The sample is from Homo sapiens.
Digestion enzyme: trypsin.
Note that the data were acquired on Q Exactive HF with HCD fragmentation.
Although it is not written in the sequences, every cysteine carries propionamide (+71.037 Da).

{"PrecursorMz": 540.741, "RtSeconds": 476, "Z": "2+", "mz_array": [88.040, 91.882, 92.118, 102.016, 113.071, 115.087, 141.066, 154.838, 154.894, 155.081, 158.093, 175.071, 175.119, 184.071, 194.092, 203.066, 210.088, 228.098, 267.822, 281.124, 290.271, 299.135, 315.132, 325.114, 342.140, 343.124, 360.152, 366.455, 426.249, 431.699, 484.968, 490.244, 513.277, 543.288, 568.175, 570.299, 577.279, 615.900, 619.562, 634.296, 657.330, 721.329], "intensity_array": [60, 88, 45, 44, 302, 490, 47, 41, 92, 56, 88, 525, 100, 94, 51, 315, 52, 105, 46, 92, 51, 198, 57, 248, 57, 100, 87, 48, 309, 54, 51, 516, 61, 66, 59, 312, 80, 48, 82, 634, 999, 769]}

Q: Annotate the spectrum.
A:
- 175.119: y1 +R
- 490.244: y3 +WE
- 577.279: y4 +S
- 634.296: y5 +G
- 721.329: y6 +S
- 360.152: b3 +(pyro)-QTF
- 158.093: y1-NH3
- 342.140: b3-H2O
- 343.124: b3-NH3

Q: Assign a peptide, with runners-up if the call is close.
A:
#1 (pyro)-QTFSGSWER, confident

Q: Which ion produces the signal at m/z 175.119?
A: That's y1 at m/z 175.119, in other words the last residue (R), charge 1+.

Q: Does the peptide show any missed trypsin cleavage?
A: None.

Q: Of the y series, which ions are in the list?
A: y1, y3, y4, y5 and y6.

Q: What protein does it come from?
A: Cerebral cavernous malformations 2 protein-like (CCM2L, Q9NUG4), residues 241 to 249.